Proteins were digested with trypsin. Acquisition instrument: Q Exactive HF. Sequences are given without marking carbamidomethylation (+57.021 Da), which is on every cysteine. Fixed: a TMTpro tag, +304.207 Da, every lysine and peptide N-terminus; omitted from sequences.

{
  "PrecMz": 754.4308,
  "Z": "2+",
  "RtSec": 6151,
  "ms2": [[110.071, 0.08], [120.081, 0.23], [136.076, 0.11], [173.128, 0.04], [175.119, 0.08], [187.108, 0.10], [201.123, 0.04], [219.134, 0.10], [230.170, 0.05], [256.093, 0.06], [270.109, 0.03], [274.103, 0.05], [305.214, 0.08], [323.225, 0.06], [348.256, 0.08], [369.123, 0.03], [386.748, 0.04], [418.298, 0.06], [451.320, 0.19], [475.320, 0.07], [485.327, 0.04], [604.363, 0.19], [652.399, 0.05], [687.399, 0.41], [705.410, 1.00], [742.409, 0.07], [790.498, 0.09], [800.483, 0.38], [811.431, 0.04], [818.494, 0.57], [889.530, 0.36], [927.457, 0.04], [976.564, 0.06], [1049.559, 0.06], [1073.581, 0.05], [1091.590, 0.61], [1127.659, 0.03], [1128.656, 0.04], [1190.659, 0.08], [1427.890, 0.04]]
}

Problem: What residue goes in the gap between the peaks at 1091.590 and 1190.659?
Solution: That is a gap of 99.069, so it matches valine (V) (residue mass 99.068).

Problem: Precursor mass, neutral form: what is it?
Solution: The m/z less the proton mass (1.00728), all multiplied by 2, is 1506.847 Da.

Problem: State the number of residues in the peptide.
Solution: It has 12 residues.

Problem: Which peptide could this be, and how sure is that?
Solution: GLETIASDVVSL, 0.98

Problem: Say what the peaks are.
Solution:
y2 219.134
b2 475.320
b3 604.363
b4 705.410
b5 818.494
b6 889.530
b7 976.564
b8 1091.590
b9 1190.659
y2-H2O 201.123
b4-H2O 687.399
b5-H2O 800.483
b8-H2O 1073.581
a5 790.498
internal VS 187.108
internal ASD-H2O 256.093
internal ASD 274.103
whole tag 305.214

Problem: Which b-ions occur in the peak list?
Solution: b2, b3, b4, b5, b6, b7, b8 and b9.